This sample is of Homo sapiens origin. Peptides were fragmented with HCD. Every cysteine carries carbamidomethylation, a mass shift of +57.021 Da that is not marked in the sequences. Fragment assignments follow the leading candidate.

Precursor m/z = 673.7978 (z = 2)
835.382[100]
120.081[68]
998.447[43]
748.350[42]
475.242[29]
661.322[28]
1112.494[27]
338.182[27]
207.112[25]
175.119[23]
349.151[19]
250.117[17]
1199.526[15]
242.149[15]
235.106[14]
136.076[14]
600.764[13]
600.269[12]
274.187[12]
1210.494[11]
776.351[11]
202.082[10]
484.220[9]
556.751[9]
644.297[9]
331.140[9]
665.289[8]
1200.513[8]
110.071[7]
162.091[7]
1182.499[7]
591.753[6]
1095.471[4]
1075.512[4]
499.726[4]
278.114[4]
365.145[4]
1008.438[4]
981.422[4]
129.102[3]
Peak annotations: Imm-H 110.071; Imm-F 120.081; Imm-Y 136.076; y1 175.119; internal SN 202.082; a2 207.112; b2 235.106; internal NY-CO 250.117; internal NY 278.114; b3-H2O 331.140; y2 338.182; b3 349.151; internal SNY 365.145; y3 475.242; y7++ 499.726; y8++ 556.751; y9-NH3++ 591.753; y9++ 600.269; y4-NH3 644.297; y4 661.322; precursor-NH3++ 665.289; y5 748.350; y6 835.382; y7-NH3 981.422; y7 998.447; y8-NH3 1095.471; y8 1112.494; y9-NH3 1182.499; y9 1199.526
Peptide: FSNYSSWHYR [0.99]
Elemental formula: C63H79N17O17 | Monoisotopic mass: 1345.5840 Da | Species: Homo sapiens | Stretches of unproven order: none